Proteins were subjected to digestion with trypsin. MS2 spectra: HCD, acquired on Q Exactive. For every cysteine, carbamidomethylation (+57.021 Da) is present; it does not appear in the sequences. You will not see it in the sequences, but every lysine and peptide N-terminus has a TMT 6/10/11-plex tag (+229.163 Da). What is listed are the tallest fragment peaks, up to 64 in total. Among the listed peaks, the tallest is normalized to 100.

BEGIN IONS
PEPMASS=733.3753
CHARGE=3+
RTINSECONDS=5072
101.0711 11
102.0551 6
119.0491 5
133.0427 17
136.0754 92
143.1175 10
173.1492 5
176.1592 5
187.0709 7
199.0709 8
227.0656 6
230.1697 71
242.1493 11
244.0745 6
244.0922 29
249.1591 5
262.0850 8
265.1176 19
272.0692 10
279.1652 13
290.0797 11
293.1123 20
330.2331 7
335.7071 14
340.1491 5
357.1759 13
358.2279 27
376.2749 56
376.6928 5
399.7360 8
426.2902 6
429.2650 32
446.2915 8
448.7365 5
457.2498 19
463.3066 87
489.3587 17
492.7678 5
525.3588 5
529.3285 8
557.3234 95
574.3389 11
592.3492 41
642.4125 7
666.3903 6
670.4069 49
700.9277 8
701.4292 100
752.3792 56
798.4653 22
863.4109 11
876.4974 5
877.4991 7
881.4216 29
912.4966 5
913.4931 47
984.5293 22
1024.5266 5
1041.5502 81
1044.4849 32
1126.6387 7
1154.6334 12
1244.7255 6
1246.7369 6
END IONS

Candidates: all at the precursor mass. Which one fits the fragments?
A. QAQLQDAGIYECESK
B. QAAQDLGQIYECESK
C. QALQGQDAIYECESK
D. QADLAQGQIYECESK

QAQLQDAGIYECESK, listed as A.

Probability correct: 0.99
Peak identities: b3 at 557.3234 | immonium Y at 136.0754 | y2 at 463.3066 | b8 at 1041.5502 | whole tag at 230.1697 | y4 at 752.3792 | y1 at 376.2749 | b4 at 670.4069 | b6 at 913.4931 | y3 at 592.3492 | y6 at 1044.4849 | b2 at 429.2650 | int(QD) at 244.0922 | y5 at 881.4216 | b1 at 358.2279 | b7 at 984.5293 | b5 at 798.4653 | int(YE) at 293.1123 | int(YE-28) at 265.1176 | immonium C(cam) at 133.0427 | int(LQD) at 357.1759 | b9 at 1154.6334 | y5-18 at 863.4109 | int(EC) at 290.0797 | immonium Q at 101.0711 | int(QL) at 242.1493 | y3-18 at 574.3389 | int(EC-18) at 272.0692 | a3 at 529.3285 | int(EC-28) at 262.0850 | a9 at 1126.6387 | a4 at 642.4125 | a1 at 330.2331 | int(DA) at 187.0709 | immonium E at 102.0551 | y4(2+) at 376.6928 | b8-17 at 1024.5266